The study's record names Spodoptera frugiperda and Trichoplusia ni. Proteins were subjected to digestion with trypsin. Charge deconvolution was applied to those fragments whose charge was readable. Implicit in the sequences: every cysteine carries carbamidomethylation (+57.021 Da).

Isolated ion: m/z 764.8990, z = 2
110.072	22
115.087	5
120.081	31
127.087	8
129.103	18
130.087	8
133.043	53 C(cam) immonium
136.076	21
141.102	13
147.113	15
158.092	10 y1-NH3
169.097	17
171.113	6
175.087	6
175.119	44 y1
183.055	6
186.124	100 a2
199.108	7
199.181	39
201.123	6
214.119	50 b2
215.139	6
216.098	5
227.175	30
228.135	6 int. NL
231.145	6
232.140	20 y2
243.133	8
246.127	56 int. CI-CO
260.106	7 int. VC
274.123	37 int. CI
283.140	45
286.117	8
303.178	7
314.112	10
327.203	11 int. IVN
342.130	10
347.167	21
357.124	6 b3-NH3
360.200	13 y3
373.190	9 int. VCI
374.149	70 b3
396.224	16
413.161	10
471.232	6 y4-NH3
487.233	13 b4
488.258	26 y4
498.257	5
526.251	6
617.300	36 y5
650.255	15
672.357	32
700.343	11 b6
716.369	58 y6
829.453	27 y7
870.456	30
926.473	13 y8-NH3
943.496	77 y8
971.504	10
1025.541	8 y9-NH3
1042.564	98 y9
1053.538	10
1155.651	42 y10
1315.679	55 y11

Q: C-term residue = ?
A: Arginine, written R.

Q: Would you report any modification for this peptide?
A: None to report.

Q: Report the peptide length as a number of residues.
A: 13 residues in total.

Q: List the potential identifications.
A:
- NVCIVNLVEQQGR, high, 99%